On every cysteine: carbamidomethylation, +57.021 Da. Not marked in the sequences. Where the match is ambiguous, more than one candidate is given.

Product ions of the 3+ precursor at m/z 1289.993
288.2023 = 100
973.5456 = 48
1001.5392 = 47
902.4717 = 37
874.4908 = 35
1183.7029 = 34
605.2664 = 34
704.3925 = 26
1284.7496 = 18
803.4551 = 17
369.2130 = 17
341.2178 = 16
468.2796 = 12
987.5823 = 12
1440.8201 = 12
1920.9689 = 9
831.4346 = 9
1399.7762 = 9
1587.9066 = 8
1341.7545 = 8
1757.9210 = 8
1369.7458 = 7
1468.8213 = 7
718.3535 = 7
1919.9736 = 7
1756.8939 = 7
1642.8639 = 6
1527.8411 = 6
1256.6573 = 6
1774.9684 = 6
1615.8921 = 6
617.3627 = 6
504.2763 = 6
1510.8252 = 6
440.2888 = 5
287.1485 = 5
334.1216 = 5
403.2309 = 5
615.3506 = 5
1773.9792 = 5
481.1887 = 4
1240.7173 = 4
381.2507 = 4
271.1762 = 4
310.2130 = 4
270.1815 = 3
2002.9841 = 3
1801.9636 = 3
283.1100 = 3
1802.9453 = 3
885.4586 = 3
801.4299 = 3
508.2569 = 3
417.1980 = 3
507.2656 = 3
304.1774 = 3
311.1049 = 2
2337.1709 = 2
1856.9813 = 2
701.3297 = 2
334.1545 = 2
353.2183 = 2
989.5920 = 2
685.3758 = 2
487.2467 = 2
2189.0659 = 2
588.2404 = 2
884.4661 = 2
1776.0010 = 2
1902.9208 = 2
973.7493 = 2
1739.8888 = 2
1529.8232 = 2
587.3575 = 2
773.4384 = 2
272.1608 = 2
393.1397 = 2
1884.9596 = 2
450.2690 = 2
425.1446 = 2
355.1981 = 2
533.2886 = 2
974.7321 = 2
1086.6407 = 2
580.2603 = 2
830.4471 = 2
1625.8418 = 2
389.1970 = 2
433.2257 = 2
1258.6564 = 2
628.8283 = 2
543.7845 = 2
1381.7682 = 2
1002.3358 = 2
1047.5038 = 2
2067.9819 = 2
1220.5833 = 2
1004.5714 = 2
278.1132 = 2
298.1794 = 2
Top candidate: FREGDIIAVPTGIVFWM[+15.9949]YNDQDTPVIAVSLTDIR
Reliability: 0.99
Next best: nothing close
Modifications: oxidation on M17
Calculated monoisotopic mass: 3866.9553 Da
Intensity explained: 85%
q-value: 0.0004
Neutral mass: 3866.957 Da
Residues whose order the peaks leave open: F1-R2, G4-D5, P10-G12, I33-R34
Fragment assignments: 270.1815 [int(GIV)]; 271.1762 [y2-NH3+]; 272.1608 [int(TGI)]; 278.1132 [int(YN)]; 283.1100 [int(M[+15.9949]Y-CO)]; 287.1485 [b2-NH3+]; 288.2023 [y2+]; 304.1774 [b2+]; 310.2130 [int(PVI)]; 311.1049 [int(M[+15.9949]Y)]; 334.1216 [int(WM[+15.9949])]; 334.1545 [int(FW)]; 355.1981 [int(VPTG)]; 369.2130 [int(AVPT)]; 381.2507 [int(IAVP)]; 393.1397 [int(YND)]; 403.2309 [y3+]; 417.1980 [int(SLTD)]; 433.2257 [b3+]; 468.2796 [int(PTGIV)]; 481.1887 [int(FWM[+15.9949])]; 487.2467 [y4-NH3+]; 504.2763 [y4+]; 580.2603 [int(VFWM[+15.9949])]; 588.2404 [b5-NH3+]; 605.2664 [b5+]; 615.3506 [int(PTGIVF)]; 617.3627 [y5+]; 628.8283 [b12++]; 685.3758 [b13++]; 701.3297 [b6-NH3+]; 704.3925 [y6+]; 718.3535 [b6+]; 803.4551 [y7+]; 831.4346 [b7+]; 874.4908 [y8+]; 884.4661 [b8-H2O+]; 902.4717 [b8+]; 973.5456 [a9+]; 987.5823 [y9+]; 1001.5392 [b9+]; 1086.6407 [y10+]; 1183.7029 [y11+]; 1256.6573 [b12+]; 1284.7496 [y12+]; 1341.7545 [a13+]; 1369.7458 [b13+]; 1381.7682 [y13-H2O+]; 1399.7762 [y13+]; 1440.8201 [a14+]; 1468.8213 [b14+]; 1510.8252 [y14-NH3+]; 1527.8411 [y14+]; 1615.8921 [b15+]; 1625.8418 [y15-NH3+]; 1642.8639 [y15+]; 1739.8888 [y16-NH3+]; 1756.8939 [y16+]; 1801.9636 [b16+]; 1902.9208 [y17-NH3+]; 1919.9736 [y17+]; 1920.9689 [y17+ iso1]

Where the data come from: For digestion, trypsin was used. The fragments were produced by HCD.